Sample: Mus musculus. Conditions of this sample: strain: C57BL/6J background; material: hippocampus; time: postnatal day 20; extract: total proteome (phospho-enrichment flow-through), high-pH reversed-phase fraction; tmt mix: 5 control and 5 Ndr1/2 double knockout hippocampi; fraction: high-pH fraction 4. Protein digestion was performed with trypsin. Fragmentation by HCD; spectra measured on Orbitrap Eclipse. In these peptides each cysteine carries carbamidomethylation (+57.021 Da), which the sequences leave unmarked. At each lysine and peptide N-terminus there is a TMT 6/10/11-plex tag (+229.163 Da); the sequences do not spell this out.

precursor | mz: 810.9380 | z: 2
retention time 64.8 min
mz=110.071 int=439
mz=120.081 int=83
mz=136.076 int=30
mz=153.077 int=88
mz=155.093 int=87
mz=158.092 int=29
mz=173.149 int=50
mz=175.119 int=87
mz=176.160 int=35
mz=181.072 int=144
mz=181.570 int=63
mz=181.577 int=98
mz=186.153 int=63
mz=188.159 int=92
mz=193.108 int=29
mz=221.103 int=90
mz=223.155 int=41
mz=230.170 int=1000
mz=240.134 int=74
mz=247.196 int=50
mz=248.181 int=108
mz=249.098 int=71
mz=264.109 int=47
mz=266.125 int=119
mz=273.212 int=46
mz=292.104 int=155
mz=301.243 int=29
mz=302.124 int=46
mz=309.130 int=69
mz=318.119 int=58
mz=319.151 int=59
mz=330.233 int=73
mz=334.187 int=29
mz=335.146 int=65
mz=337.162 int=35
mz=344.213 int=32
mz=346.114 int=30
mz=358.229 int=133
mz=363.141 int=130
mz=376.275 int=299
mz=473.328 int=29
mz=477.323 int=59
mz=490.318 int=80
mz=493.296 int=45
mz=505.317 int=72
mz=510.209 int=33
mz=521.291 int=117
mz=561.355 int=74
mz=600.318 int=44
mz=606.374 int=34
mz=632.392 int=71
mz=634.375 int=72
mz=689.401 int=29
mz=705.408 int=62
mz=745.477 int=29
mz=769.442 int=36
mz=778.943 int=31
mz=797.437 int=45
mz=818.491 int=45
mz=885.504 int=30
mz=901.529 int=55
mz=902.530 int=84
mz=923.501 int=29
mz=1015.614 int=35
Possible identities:
- QYLYAM[+15.9949]TEK | very strong
Theoretical neutral mass: 1619.8635 Da; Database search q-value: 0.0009; Residues the ladder does not order: A5-T7
What each peak is:
mz,ion
376.275,y1
505.317,y2
358.229,b1
521.291,b2
634.375,b3
797.437,b4
689.401,y4-CH4SO
923.501,y6-CH4SO
330.233,a1
493.296,a2
769.442,a4
778.943,precursor-CH4SO²⁺
136.076,imm Y
230.170,tag ion